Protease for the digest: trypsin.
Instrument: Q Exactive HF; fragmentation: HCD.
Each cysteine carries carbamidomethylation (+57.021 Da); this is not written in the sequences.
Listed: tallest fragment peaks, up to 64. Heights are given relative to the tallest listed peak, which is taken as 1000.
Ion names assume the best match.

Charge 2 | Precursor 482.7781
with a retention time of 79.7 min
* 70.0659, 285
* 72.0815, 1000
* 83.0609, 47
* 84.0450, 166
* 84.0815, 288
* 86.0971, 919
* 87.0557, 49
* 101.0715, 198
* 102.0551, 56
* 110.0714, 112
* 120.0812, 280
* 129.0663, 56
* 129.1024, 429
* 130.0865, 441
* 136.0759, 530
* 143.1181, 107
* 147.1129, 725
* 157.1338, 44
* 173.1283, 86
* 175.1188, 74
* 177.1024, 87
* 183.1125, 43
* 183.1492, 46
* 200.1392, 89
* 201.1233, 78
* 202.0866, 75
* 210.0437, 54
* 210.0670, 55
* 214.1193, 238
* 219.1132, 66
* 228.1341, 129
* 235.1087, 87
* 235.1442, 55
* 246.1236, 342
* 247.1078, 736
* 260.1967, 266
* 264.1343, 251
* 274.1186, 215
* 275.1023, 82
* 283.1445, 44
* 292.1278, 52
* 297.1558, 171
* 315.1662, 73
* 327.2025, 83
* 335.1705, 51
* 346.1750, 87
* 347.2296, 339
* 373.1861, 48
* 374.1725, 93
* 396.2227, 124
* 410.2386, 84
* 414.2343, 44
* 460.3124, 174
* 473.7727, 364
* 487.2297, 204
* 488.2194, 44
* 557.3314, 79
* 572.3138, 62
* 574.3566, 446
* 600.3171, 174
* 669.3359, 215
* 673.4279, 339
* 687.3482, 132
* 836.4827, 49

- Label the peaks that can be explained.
  147.11 (y(1)), 260.20 (y(2)), 347.23 (y(3)), 460.31 (y(4)), 574.36 (y(5)), 673.43 (y(6)), 836.48 (y(7)), 292.13 (b(2)), 129.10 (y(1)-H2O), 130.09 (y(1)-NH3), 557.33 (y(5)-NH3), 410.24 (y(7)-NH3^2), 274.12 (b(2)-H2O), 275.10 (b(2)-NH3), 373.19 (b(3)-H2O), 374.17 (b(3)-NH3), 487.23 (b(4)-H2O), 488.22 (b(4)-NH3), 600.32 (b(5)-H2O), 687.35 (b(6)-H2O), 101.07 (a(1)), 264.13 (a(2)), 473.77 (p-H2O^2), 173.13 (int. LS-CO), 183.11 (int. LS-H2O), 200.14 (int. NL-CO), 201.12 (int. LS), 214.12 (int. VN), 228.13 (int. NL), 297.16 (int. NLS-H2O), 315.17 (int. NLS), 327.20 (int. VNL), 414.23 (int. VNLS), 72.08 (Imm-V), 84.05 (Imm-Q-NH3), 84.08 (Imm-K-NH3), 86.10 (Imm-L/I), 87.06 (Imm-N), 136.08 (Imm-Y)

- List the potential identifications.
  QYVNLSIK (prob. 99%)

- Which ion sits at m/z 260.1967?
  The annotation at m/z 260.1967 is y(2), which stands for the last 2 residues (IK), charge 1+.

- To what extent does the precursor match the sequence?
  Referenced to the computed m/z of 482.7767, the error is +2.8 ppm.

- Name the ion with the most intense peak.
  It is Imm-V at m/z 72.0815: the immonium ion of valine.